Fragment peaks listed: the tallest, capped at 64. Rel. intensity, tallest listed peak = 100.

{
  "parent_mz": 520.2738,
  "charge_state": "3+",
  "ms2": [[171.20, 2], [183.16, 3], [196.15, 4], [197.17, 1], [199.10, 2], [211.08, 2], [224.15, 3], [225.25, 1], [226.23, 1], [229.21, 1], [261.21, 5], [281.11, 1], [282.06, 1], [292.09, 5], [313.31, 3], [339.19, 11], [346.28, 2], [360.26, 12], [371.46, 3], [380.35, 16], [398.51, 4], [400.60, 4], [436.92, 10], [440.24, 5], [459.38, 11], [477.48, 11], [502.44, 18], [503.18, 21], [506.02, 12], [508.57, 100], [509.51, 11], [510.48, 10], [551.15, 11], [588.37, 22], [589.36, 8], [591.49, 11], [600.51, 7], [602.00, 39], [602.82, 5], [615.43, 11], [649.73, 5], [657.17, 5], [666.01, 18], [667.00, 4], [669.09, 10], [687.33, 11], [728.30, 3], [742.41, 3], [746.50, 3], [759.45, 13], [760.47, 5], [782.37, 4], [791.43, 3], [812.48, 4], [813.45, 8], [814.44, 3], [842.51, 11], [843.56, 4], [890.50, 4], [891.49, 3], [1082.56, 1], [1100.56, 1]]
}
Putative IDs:
1. EVQTNDLK(+43.01)EVVNK - 90%
Modifications: carbamylation on K8 | Chemical formula: C65H111N19O25 | Error: -0.2 ppm | Cleavages seen: 8 of 12 | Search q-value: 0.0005 | Measured neutral mass: 1557.800 Da | Order not fixed by the main ion series: E1-V2, T4-D6, N12-K13
Marked peaks: 602.00 y10²⁺, 588.37 y5, 666.01 y11²⁺, 380.35 y6²⁺, 759.45 y6, 360.26 y3, 339.19 b3-H2O, 551.15 b9²⁺ or y9²⁺, 459.38 y4, 591.49 b10-H2O²⁺, 477.48 b8-H2O²⁺ or y12³⁺, 687.33 b6, 436.92 y7²⁺, 589.36 y5 iso1, 600.51 b10²⁺, 440.24 b4-H2O, 760.47 y6 iso1, 261.21 y2, 782.37 b7-H2O, 742.41 y6-NH3, 211.08 b2-H2O, 229.21 b2, 1100.56 b9

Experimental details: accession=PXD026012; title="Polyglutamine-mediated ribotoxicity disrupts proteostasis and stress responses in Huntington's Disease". Organisms in this study: Homo sapiens and Mus musculus. Conditions of this sample: method: CID, ion trap MS/MS peak list (MaxQuant). Enzyme: trypsin. Fragments were measured at unit resolution, so match them within 0.5 m/z.